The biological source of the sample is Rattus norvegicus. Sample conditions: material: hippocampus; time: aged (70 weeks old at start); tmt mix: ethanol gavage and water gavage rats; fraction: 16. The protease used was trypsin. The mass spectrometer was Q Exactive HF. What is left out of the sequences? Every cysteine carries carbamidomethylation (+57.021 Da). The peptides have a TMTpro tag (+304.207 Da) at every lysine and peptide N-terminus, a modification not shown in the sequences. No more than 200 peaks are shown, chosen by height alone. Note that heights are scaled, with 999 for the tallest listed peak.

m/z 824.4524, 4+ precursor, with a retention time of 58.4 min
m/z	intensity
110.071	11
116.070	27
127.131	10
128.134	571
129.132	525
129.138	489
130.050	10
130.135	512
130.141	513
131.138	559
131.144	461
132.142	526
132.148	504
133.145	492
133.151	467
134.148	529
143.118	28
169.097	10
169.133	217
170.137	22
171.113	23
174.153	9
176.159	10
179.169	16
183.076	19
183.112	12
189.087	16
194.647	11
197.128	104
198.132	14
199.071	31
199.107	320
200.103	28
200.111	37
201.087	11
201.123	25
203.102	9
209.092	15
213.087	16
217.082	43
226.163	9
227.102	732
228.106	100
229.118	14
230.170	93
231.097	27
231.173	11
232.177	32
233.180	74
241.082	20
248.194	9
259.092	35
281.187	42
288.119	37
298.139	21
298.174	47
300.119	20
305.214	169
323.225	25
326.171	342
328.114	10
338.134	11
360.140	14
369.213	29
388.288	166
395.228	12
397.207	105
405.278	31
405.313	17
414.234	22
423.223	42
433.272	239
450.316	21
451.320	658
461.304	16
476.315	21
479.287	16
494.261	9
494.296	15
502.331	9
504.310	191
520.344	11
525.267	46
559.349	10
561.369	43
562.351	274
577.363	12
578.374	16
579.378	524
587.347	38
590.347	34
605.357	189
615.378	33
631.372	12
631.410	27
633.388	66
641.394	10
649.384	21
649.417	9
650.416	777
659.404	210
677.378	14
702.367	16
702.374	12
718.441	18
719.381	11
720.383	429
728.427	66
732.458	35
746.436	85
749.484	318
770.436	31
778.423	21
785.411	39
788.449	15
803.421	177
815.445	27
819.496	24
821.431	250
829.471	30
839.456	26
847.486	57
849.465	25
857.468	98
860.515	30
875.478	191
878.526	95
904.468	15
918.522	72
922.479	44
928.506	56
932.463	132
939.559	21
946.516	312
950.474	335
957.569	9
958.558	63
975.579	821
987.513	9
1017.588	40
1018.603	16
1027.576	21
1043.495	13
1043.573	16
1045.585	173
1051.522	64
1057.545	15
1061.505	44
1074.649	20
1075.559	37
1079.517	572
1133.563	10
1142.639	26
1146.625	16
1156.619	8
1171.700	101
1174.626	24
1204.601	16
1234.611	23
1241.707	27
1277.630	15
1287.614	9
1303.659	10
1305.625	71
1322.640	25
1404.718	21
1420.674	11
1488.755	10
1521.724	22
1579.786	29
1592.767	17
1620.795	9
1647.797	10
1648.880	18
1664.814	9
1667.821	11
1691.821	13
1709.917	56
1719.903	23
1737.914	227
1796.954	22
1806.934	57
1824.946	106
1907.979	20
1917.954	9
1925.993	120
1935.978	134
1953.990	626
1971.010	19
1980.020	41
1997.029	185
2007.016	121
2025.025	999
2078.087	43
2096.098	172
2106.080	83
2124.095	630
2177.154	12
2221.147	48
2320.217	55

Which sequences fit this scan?
QATDTEEPEKSEAVPVPEVAQK
ID confidence: almost certain
Lower-ranked matches: none in contention

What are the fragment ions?
127.131 (tag reporter); 128.134 (tag reporter); 129.132 (tag reporter); 129.138 (tag reporter); 130.135 (tag reporter); 130.141 (tag reporter); 131.138 (tag reporter); 131.144 (tag reporter); 132.142 (tag reporter); 132.148 (tag reporter); 133.145 (tag reporter); 133.151 (tag reporter); 134.148 (tag reporter); 143.118 (int. AV-CO); 169.133 (int. VP-CO); 170.137 (int. VP-CO isotope); 171.113 (int. AV); 183.076 (int. EA-H2O); 189.087 (int. TD-CO); 197.128 (int. VP); 198.132 (int. VP isotope); 199.071 (int. TD-H2O); 199.107 (int. EP-CO); 200.103 (int. AQ); 200.111 (int. EP-CO isotope); 201.087 (int. EA); 201.123 (int. EV-CO); 203.102 (int. TE-CO); 209.092 (int. EP-H2O); 213.087 (int. TE-H2O); 217.082 (int. TD); 226.163 (y1²⁺); 227.102 (int. EP); 228.106 (int. EP isotope); 229.118 (int. EV); 231.097 (int. TE); 241.082 (int. EE-H2O); 259.092 (int. EE); 288.119 (int. ATD); 305.214 (intact tag); 326.171 (int. VPE); 360.140 (int. TEE); 397.207 (int. EAVP); 405.278 (a1); 423.223 (int. PVPE); 433.272 (b1); 451.320 (y1); 476.315 (a2); 479.287 (y6-H2O²⁺); 502.331 (int. KS-H2O); 504.310 (b2); 520.344 (int. KS); 525.267 (int. PEVAQ); 561.369 (y2-H2O); 562.351 (y2-NH3); 577.363 (a3); 579.378 (y2); 587.347 (b3-H2O); 605.357 (b3); 631.372 (int. EKS-H2O); 633.388 (y3-NH3); 641.394 (int. PEK-H2O); 649.384 (int. EKS); 650.416 (y3); 659.404 (int. PEK); 702.374 (b4-H2O); 720.383 (b4); 732.458 (y4-NH3); 746.436 (int. PEKS); 749.484 (y4); 770.436 (y12-H2O²⁺); 778.423 (int. EKSE); 788.449 (int. EPEK); 803.421 (b5-H2O); 821.431 (b5); 860.515 (y5-H2O); 875.478 (int. PEKSE); 878.526 (y5); 904.468 (b11-NH3²⁺); 922.479 (a6); 932.463 (b6-H2O); 946.516 (int. PEKSEA); 950.474 (b6); 957.569 (y6-H2O); 958.558 (y6-NH3); 975.579 (y6); 1051.522 (a7); 1061.505 (b7-H2O); 1074.649 (y7); 1079.517 (b7); 1171.700 (y8); 1709.917 (a10); 1719.903 (b10-H2O); 1737.914 (b10); 1796.954 (a11); 1806.934 (b11-H2O); 1824.946 (b11); 1925.993 (a12); 1935.978 (b12-H2O); 1953.990 (b12); 1997.029 (a13); 2007.016 (b13-H2O); 2025.025 (b13); 2096.098 (a14); 2106.080 (b14-H2O); 2124.095 (b14); 2221.147 (b15); 2320.217 (b16)

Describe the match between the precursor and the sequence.
m/z (calc) = 824.4526; error = -0.2 ppm.